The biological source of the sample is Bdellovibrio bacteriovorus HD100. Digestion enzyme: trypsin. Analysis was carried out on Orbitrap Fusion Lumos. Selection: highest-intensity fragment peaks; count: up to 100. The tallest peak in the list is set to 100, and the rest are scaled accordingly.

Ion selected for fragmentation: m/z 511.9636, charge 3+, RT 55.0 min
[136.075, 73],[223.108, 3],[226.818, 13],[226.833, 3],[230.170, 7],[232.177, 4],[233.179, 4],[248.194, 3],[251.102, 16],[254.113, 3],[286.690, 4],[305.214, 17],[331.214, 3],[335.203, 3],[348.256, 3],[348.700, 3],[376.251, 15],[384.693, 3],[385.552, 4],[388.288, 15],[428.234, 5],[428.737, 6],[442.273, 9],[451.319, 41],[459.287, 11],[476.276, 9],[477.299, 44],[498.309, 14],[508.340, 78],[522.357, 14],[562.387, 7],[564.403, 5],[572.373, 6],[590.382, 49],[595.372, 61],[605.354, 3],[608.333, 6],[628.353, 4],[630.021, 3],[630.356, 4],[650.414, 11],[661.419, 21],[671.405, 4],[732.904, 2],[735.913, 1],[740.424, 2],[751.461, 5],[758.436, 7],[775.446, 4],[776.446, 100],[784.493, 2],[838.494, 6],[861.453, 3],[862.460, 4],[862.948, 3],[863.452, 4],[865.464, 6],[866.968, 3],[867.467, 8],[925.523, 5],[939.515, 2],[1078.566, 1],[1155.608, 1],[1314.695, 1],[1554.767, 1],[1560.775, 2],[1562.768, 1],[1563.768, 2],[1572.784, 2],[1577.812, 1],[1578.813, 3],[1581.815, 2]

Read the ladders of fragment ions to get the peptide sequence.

From precursor m/z 511.9636 and charge 3+, the neutral mass comes to 1532.869 Da.

y ladder from the C-terminus, baseline water + proton = 19.018:
y1 451.319: +432.301 = K(+304.21)
y2 508.340: +57.021 = G
y3 595.372: +87.032 = S
y4 758.436: +163.064 = Y
Delta (MH+ - last y): 775.44 = residues left unassigned

b series, N-terminal end first, starting from the mass of a proton (1.007):
b1 376.251: +375.244 = A with the terminal +304.21
b2 477.299: +101.048 = T
b3 590.382: +113.083 = L/I
b4 661.419: +71.037 = A
b5 776.446: +115.027 = D
b6 939.515: +163.069 = Y
Remainder from the last b ion to MH+ minus water: 576.35 = residues left unassigned

The matched sequence, [TMTpro]-ATLADYSGK[TMTpro], has a theoretical mass of 1532.870 Da. Caveat: nothing in these steps tells L from I.

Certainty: very strong, 99%
Ion assignments: imm(Y) at 136.075 | int. YS-CO at 223.108 | int. YS at 251.102 | cleaved tag at 305.214 | a1 at 348.256 | b1 at 376.251 | y5-H2O++ at 428.234 | y1 at 451.319 | b2-H2O at 459.287 | b2 at 477.299 | y2 at 508.340 | a3 at 562.387 | b3-H2O at 572.373 | b3 at 590.382 | y3 at 595.372 | b4 at 661.419 | y4-H2O at 740.424 | y4 at 758.436 | b5 at 776.446 | b6 at 939.515